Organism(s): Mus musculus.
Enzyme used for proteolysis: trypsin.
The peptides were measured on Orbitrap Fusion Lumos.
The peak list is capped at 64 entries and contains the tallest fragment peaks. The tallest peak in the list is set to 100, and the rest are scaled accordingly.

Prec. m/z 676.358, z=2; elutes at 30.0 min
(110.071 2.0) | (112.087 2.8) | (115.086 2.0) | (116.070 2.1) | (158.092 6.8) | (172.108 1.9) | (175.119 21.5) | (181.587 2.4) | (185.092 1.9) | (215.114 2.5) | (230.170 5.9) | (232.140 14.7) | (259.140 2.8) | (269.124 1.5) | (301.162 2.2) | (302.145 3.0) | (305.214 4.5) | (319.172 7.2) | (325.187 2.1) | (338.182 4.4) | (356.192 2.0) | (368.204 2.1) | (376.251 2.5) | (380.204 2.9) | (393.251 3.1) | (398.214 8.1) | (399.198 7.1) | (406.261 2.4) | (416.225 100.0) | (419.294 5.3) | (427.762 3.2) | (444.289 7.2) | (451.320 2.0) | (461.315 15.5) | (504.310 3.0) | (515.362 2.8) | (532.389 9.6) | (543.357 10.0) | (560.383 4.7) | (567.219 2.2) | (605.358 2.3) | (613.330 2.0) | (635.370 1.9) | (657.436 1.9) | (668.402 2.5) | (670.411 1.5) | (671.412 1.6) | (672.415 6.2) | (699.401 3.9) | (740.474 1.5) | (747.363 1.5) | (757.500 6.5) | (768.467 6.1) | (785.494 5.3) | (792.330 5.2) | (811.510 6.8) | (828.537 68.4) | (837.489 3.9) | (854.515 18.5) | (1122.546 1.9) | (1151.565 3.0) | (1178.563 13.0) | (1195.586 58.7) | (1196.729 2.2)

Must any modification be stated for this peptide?
Modified: yes (a TMTpro tag on the N-terminus and trioxidation on C5).

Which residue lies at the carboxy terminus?
Arginine, written R.

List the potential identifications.
* (+304.21)-RVPQC(+47.98)PSGR, 0.90

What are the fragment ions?
immonium R-NH3 112.09, y1-NH3 158.09, y1 175.12, internal-PS 185.09, y2-NH3 215.11, y2 232.14, y3-H2O 301.16, y3-NH3 302.15, cleaved tag 305.21, y3 319.17, internal-VPQ 325.19, b4 2+ 393.25, y4-H2O 398.21, y4-NH3 399.20, y4 416.23, b1 461.32, a2 532.39, b2-NH3 543.36, b2 560.38, y5 567.22, b3 657.44, a4 757.50, b4-NH3 768.47, b4 785.49, y7 792.33

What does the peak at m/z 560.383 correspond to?
m/z 560.383 = b2; the first 2 residues (RV), charge 1+.

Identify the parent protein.
Proteasomal ubiquitin receptor ADRM1 (Adrm1, Q9JKV1), residues 84 to 92; number of other genes with the same peptide: 1.